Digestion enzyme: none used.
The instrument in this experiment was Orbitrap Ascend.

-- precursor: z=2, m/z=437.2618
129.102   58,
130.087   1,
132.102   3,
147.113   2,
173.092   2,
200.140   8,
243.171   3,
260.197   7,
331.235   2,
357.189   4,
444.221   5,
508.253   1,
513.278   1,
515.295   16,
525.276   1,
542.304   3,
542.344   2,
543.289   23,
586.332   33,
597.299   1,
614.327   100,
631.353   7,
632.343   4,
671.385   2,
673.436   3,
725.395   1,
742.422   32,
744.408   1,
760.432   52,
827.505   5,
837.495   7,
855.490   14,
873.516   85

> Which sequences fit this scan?
AERSVAKL
Match probability: 0.99

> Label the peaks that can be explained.
132.10 y1
260.20 y2
331.24 y3
673.44 y6
357.19 b3
444.22 b4
543.29 b5
614.33 b6
742.42 b7
243.17 y2-NH3
525.28 b5-H2O
597.30 b6-NH3
725.40 b7-NH3
173.09 a2
515.30 a5
586.33 a6
873.52 parent